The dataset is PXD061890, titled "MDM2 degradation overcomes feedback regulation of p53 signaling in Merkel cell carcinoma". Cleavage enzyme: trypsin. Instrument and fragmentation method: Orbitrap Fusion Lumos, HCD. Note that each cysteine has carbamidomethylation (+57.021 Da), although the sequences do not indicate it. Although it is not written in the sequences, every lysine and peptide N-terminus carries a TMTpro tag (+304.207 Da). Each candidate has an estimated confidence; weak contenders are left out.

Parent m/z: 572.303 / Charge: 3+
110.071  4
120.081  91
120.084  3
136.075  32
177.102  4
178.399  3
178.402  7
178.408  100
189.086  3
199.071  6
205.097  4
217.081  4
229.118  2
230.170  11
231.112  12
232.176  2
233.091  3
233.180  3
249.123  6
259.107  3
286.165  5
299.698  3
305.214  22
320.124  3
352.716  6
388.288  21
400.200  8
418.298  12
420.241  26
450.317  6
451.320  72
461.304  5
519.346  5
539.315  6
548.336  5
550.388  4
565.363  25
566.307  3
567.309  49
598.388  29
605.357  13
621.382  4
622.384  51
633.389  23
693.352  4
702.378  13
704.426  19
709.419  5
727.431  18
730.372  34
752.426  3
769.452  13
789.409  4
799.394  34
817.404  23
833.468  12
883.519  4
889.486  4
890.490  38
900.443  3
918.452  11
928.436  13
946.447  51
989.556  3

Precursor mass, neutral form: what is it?
1713.887 Da = 3 × (m/z − 1.00728).

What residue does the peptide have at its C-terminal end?
The residue is lysine (K).

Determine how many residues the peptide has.
It has 9 residues.

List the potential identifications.
  DFYSEFGNK | 99%

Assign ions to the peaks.
y(1) +K = 451.320 | y(2) +N = 565.363 | y(3) +G = 622.384 | y(4) +F = 769.452 | b(1) +D = 420.241 | b(2) +F = 567.309 | b(3) +Y = 730.372 | b(4) +S = 817.404 | b(5) +E = 946.447 | y(2)-17 = 548.336 | y(3)-17 = 605.357 | y(4)-17 = 752.426 | b(4)-18 = 799.394 | b(5)-18 = 928.436 | a(2) = 539.315 | a(3) = 702.378 | a(4) = 789.409 | a(5) = 918.452 | FG-28 internal = 177.102 | SE-28 internal = 189.086 | SE-18 internal = 199.071 | FG internal = 205.097 | SE internal = 217.081 | imm(F) = 120.081 | imm(Y) = 136.075 | whole tag = 305.214

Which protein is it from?
Nischarin (NISCH, Q9Y2I1), residues 1291 to 1299.